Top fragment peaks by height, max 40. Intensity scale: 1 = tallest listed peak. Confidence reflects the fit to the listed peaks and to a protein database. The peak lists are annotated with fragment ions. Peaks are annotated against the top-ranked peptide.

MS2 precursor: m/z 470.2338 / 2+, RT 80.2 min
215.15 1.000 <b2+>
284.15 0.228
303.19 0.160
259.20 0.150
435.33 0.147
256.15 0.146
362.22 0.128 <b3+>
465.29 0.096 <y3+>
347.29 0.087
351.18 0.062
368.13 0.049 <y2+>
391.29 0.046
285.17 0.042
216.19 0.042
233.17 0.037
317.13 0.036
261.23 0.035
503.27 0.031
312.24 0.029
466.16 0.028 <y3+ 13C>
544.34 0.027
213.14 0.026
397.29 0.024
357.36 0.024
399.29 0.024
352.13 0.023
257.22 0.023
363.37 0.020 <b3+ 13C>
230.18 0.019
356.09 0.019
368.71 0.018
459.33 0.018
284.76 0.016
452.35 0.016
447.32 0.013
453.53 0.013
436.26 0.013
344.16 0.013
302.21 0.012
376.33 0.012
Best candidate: DVFLPWY
Estimated probability: 85%
Modifications: none
Theoretical neutral mass: 938.4538 Da
Error: -0.8 ppm
Share of listed intensity explained: 45%
Bonds covered: 4 of 6
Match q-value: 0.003
Peptide ends: one end was not made by the enzyme
Order not fixed by the main ion series: D1-V2, W6-Y7

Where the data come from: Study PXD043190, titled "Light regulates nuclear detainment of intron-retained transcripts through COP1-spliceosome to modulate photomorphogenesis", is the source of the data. This sample is of Arabidopsis thaliana origin. Experimental condition: genotype: DCS4 overexpression (Flag tag); treatment: immunoprecipitation bait DCS4 (Flag tag). The proteins underwent trypsin digestion. The instrument in this experiment was Orbitrap Fusion; ions were fragmented by HCD. Expect fragment mass errors of up to 0.5 m/z.